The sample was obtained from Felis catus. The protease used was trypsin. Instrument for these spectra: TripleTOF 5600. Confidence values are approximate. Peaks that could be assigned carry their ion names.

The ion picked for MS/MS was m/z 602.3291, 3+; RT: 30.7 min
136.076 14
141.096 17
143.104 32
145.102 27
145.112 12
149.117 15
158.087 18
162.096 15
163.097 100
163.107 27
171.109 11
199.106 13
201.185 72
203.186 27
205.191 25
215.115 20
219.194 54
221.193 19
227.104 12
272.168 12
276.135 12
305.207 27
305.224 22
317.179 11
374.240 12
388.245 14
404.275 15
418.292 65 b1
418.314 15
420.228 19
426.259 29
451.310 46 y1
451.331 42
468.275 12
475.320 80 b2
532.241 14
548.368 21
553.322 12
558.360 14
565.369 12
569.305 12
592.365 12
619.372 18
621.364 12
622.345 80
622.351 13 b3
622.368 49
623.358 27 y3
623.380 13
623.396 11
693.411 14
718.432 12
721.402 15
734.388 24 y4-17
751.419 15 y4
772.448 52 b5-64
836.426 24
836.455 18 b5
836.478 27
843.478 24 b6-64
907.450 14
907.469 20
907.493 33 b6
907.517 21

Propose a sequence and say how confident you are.
[iTRAQ8plex]-LGM[Oxidation]VDAFQGDK[iTRAQ8plex] (99%)

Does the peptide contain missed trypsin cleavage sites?
None present.

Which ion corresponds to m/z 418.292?
What appears at m/z 418.292 is b1, namely the first residue (L), charge 1+.

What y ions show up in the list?
y1, y3 and y4.

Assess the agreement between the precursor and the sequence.
By calculation the m/z is 602.3290, which means an error of +0.2 ppm.